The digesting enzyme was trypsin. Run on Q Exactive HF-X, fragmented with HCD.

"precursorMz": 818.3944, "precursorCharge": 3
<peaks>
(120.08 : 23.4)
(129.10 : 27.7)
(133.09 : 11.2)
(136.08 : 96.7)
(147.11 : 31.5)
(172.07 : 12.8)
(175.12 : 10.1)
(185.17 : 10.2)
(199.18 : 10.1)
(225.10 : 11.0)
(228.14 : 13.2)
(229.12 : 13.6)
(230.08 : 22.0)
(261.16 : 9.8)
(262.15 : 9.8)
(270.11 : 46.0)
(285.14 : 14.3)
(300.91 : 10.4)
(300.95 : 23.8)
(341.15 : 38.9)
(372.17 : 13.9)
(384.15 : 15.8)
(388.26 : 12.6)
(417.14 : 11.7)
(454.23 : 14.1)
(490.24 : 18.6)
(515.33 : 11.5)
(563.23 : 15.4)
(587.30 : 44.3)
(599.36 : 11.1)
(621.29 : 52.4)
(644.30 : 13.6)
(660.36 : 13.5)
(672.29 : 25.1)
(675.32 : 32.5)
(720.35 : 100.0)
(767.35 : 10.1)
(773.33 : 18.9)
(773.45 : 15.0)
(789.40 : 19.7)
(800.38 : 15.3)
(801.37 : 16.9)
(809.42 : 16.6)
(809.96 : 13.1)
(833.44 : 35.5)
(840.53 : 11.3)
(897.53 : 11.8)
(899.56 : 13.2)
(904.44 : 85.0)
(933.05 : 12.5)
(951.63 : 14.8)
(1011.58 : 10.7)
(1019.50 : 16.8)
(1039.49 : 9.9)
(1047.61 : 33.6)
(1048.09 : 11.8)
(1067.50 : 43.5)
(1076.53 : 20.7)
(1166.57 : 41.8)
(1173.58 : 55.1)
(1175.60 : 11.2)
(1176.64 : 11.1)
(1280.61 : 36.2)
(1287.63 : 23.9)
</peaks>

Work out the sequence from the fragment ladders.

The 3+ precursor at m/z 818.3944 corresponds to a neutral mass of 2452.161 Da.

With water plus a proton (19.018) as the starting point, the y ladder from the C-terminus reads:
y1 175.12: +156.10 = R
y2 262.15: +87.03 = S
y4 490.24: +228.09 = a gap that could be M + P, or N + N
y5 621.29: +131.05 = M
y6 720.35: +99.06 = V
y7 833.44: +113.09 = L/I
y ion 1019.50: +186.06 = a gap that could be W, or A + D, or E + G
y ion 1076.53: +57.03 = G
y ion 1173.58: +97.05 = P
y ion 1287.63: +114.05 = N
Delta (MH+ - last y): 1165.54 = an unassigned stretch

The b ions, taken from the N-terminus, build up from a proton (1.007):
b2 285.14: +284.13 = a gap that could be F + H
b4 563.23: +278.09 = a gap that could be D + Y, or F + M, or M + M(+15.99)
b6 789.40: +226.17 = a mass that would fit L/I + L/I
b7 904.44: +115.04 = D
b8 1067.50: +163.06 = Y
b9 1166.57: +99.07 = V
b10 1280.61: +114.04 = N

Result: <gap 284.13><gap 278.09><gap 226.17>DYVNPG<gap 186.06>LVM<gap 228.09>SR, incomplete where a mass is shown. L stands for leucine or isoleucine, which have the same mass.

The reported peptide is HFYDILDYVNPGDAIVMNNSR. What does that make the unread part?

284.13: HF, 284.127 by calculation
278.09: YD, 278.090 by calculation
226.17: IL, 226.168 by calculation
186.06: DA, 186.064 by calculation
228.09: NN, 228.086 by calculation
The whole peptide comes to 2452.148 Da, against 2452.161 measured.

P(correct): 90%
What each peak is:
y1: 175.12
y2: 262.15
y4: 490.24
y5: 621.29
y6: 720.35
y7: 833.44
y9: 1019.50
y10: 1076.53
y11: 1173.58
y11²⁺: 587.30
y12: 1287.63
b2: 285.14
b4: 563.23
b6: 789.40
b7: 904.44
b8: 1067.50
b9: 1166.57
b10: 1280.61
b18²⁺: 1039.49
int DI: 229.12
int PGD: 270.11
int PGDA: 341.15
int NPGD: 384.15
int PGDAI: 454.23
imm. F: 120.08
imm. Y: 136.08